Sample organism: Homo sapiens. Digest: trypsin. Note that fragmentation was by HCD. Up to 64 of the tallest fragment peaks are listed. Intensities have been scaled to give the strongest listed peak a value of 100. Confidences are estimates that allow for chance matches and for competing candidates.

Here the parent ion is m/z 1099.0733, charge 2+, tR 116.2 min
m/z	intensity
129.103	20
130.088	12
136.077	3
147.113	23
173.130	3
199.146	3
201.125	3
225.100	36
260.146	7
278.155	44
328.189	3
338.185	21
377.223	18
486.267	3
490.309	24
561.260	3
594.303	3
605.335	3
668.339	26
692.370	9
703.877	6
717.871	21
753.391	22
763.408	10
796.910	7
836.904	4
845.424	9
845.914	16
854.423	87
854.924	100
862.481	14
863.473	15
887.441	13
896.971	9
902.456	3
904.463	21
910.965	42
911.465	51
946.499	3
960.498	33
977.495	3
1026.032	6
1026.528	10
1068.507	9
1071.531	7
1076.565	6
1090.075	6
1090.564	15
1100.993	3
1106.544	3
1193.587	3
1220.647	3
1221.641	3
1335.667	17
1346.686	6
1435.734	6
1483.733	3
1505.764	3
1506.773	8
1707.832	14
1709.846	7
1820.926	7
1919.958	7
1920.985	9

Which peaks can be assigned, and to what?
[(129.103, "y1-H2O"), (130.088, "y1-NH3"), (147.113, "y1"), (225.100, "b2"), (260.146, "y2-H2O"), (278.155, "y2"), (328.189, "DLV internal"), (338.185, "b3"), (377.223, "y3"), (490.309, "y4"), (594.303, "b5"), (605.335, "y5"), (668.339, "b11(2+)"), (692.370, "y6"), (717.871, "b12(2+)"), (753.391, "b13(2+)"), (763.408, "y7"), (796.910, "b14(2+)"), (845.424, "b15-H2O(2+)"), (845.914, "b15-NH3(2+)"), (854.423, "b15(2+)"), (854.924, "b15(2+) isotope"), (862.481, "y8"), (902.456, "b16-NH3(2+)"), (910.965, "b16(2+)"), (911.465, "b16(2+) isotope"), (960.498, "b17(2+)"), (977.495, "y9"), (1026.032, "b18(2+)"), (1026.528, "b18(2+) isotope"), (1090.075, "p-H2O(2+)"), (1090.564, "p-NH3(2+)"), (1106.544, "y10"), (1220.647, "b10"), (1221.641, "b10 isotope"), (1335.667, "b11"), (1505.764, "b13"), (1707.832, "b15"), (1820.926, "b16")]

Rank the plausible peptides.
  SHIQQLRVEEDVASDLVMK: almost certain

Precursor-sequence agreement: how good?
Using the theoretical m/z of 1099.0677, one obtains an error of +5.1 ppm.

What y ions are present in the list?
y1, y2, y3, y4, y5, y6, y7, y8, y9 and y10.

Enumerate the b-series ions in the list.
b2, b3, b5, b10, b11, b12, b13, b14, b15, b16, b17 and b18.